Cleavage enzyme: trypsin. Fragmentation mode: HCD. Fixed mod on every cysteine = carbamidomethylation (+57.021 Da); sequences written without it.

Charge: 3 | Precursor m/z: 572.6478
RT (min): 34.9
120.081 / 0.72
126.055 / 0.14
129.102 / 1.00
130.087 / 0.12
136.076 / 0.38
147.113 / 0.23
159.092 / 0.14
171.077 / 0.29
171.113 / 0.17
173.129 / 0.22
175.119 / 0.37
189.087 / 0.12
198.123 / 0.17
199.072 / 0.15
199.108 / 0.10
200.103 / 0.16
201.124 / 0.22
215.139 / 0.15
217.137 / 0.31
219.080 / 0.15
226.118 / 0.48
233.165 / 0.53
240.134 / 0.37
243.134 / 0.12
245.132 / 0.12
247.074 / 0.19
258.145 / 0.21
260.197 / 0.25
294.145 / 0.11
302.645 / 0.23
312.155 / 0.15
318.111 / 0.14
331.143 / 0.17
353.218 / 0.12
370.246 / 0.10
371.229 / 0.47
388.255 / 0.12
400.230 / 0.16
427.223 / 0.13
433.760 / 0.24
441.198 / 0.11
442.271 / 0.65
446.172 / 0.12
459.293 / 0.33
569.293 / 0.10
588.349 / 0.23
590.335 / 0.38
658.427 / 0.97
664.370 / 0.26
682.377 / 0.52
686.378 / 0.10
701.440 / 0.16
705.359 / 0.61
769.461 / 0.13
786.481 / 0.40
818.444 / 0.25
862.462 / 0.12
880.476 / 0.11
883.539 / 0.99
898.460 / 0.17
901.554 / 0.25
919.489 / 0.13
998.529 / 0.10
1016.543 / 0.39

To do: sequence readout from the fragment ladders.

The neutral mass of the precursor (m/z 572.6478, 3+) is 1714.922 Da.

y series (read from the C-terminus; start 19.018, water plus a proton):
y1 147.113: +128.095 = K
y2 260.197: +113.084 = L/I
y3 388.255: +128.058 = Q
y4 459.293: +71.038 = A
y5 590.335: +131.042 = M
y6 705.359: +115.024 = D
y7 818.444: +113.085 = L/I
y8 919.489: +101.045 = T
y9 1016.543: +97.054 = P
Remainder from the last y ion to MH+: 699.39 = residues not identified by this step

Partial sequence: (699.39 Da)PTLDMAQLK. Any L could be I.

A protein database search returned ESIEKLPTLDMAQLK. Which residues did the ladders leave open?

Gap 699.39 -> ESIEKL (699.380)
Whole peptide: calculated 1714.918 Da, measured 1714.922.

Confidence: high, 99%
Peak identities: 129.102 is y_1-18, 130.087 is y_1-17, 147.113 is y_1, 189.087 is a_2, 199.072 is b_2-18, 260.197 is y_2, 312.155 is b_3-18, 318.111 is int(DMA), 331.143 is int(MAQ), 370.246 is y_3-18, 371.229 is y_3-17, 388.255 is y_3, 441.198 is b_4-18, 442.271 is y_4-17, 446.172 is int(DMAQ), 459.293 is y_4, 569.293 is b_5-18, 590.335 is y_5, 682.377 is b_6-18, 705.359 is y_6, 818.444 is y_7, 880.476 is b_8-18, 919.489 is y_8, 998.529 is y_9-18, 1016.543 is y_9